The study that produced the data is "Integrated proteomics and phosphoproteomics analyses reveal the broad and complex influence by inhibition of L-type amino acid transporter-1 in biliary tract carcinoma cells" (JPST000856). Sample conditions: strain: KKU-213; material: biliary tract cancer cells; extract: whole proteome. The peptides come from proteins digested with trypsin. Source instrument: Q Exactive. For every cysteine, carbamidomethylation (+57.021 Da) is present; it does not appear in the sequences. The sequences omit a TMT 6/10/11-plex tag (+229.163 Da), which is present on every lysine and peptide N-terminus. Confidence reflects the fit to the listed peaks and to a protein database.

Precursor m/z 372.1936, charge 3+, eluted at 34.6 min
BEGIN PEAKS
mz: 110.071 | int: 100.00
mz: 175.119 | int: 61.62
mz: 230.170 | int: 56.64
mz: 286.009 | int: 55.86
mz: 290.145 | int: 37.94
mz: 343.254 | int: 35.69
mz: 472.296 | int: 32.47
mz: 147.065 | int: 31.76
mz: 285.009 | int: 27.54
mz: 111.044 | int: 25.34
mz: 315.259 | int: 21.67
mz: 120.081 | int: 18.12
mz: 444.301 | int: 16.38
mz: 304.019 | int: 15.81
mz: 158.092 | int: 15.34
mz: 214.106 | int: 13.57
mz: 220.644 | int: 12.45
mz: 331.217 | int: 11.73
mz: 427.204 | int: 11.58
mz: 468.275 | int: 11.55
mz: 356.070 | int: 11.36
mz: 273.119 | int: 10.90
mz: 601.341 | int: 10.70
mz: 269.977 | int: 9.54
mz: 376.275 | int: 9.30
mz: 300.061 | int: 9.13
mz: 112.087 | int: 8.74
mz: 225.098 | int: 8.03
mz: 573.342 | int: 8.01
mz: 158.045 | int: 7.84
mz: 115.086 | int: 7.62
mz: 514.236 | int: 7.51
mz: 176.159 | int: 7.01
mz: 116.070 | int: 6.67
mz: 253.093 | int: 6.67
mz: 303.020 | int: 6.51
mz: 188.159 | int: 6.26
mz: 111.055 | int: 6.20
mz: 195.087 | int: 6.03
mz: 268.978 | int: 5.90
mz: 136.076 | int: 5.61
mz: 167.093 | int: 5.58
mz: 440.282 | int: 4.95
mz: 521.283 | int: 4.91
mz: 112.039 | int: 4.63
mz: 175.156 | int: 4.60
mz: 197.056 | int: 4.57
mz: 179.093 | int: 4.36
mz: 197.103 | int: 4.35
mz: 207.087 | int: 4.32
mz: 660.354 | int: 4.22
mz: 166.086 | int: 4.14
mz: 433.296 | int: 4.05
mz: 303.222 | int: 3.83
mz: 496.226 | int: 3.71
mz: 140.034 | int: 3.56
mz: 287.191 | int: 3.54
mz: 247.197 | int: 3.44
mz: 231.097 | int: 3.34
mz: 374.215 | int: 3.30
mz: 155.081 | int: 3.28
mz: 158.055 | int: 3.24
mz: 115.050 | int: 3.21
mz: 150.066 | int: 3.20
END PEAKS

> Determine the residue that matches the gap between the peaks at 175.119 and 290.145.
The match is asparagine (N) with deamidation: gap 115.026, residue mass 115.027.

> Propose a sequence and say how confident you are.
  LEESHN(deam)R [very strong, 99%]

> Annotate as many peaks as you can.
175.119 = y1, 290.145 = y2, 427.204 = y3, 214.106 = y3^2, 514.236 = y4, 343.254 = b1, 472.296 = b2, 601.341 = b3, 158.092 = y1-NH3, 273.119 = y2-NH3, 496.226 = y4-H2O, 315.259 = a1, 444.301 = a2, 573.342 = a3, 197.103 = int(SH-CO), 207.087 = int(SH-H2O), 225.098 = int(SH), 253.093 = int(HN(deam)), 110.071 = imm H, 112.087 = imm R-NH3, 230.170 = whole tag

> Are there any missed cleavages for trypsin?
None.

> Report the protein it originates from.
Cell cycle and apoptosis regulator protein 2 (CCAR2, Q8N163), residues 840 to 846.

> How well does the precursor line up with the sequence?
The calculated m/z equals 372.1945; accordingly, the error equals -2.5 ppm.

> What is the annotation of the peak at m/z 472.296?
Peak m/z 472.296 -> b2: the first 2 residues (LE), charge 1+.